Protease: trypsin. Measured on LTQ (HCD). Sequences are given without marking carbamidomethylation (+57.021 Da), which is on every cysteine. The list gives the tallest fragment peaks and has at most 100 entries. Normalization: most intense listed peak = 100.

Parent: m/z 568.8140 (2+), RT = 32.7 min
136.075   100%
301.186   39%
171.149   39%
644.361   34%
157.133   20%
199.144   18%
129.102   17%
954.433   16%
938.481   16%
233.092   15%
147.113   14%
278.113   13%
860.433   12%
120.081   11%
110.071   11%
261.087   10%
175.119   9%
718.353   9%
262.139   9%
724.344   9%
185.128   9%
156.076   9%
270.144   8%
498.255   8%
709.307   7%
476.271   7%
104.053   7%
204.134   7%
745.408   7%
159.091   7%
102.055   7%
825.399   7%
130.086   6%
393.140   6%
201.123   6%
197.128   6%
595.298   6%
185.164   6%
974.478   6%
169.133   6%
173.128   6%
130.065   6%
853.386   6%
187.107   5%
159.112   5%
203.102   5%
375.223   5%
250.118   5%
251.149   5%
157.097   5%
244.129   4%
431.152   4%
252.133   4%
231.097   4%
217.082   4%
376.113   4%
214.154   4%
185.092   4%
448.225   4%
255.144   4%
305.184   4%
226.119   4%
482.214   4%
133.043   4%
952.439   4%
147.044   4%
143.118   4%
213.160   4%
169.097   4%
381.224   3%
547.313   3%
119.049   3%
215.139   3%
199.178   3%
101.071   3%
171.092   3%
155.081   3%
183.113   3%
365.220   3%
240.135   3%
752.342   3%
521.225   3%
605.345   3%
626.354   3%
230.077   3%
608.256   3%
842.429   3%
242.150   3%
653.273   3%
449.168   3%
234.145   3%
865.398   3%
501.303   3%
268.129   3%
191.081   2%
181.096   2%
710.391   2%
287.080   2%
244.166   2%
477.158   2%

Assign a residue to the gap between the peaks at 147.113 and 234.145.
A gap of 87.032 fits serine (S), residue mass 87.032.

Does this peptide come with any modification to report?
Negative.

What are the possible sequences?
VVLDEYLASK
Probability correct: 99%

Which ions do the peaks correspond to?
102.06: imm(E), 129.10: y1-H2O, 130.09: y1-NH3, 136.08: imm(Y), 147.11: y1, 171.15: a2, 199.14: b2, 234.15: y2, 305.18: y3, 521.23: internal-LDEY, 825.40: y7, 938.48: y8
Looks chimeric with: AITEELCFR (2+, m/z 569.78): 175.12: y1, 185.13: b2, 482.21: y3, 595.30: y4, 724.34: y5, 853.39: y6, 954.43: y7